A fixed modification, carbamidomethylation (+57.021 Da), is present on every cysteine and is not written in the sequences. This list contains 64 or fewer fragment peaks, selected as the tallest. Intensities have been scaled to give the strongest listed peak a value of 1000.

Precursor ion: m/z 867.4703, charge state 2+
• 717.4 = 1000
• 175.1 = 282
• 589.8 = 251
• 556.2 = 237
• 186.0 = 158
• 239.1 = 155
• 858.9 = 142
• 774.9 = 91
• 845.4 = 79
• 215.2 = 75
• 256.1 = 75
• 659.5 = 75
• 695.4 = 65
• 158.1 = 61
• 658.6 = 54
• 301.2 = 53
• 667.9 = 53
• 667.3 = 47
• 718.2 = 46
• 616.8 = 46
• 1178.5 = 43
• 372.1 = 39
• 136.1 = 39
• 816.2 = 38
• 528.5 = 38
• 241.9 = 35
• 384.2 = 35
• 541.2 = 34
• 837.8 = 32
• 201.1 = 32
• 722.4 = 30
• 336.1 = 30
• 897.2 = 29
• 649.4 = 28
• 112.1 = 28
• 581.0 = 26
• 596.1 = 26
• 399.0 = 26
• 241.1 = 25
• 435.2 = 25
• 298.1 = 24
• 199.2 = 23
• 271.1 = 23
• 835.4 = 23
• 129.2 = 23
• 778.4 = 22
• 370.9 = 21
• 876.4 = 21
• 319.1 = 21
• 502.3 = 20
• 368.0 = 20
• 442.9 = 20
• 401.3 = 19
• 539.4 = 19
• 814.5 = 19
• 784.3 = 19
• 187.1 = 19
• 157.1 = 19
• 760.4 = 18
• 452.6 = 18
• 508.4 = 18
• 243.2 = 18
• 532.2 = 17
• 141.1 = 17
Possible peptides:
* NADVRPPFTYATLIR | secure
Modified residues: none | Backbone bonds with an ion: 6 of 14 | Observed mass: 1732.926 Da
Explained peaks: 175.1: y1; 401.3: y3; 502.3: y4; 589.8: y10^2+; 717.4: y12^2+; 774.9: y13^2+; 186.0: b2; 556.2: b5; 271.1: y2-NH3; 384.2: y3-NH3; 372.1: a4; 722.4: a7; 136.1: immonium Y

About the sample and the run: Proteolysis: trypsin. Run on Orbitrap Fusion Lumos. Fragment masses are of low resolution, good to about 0.5 m/z.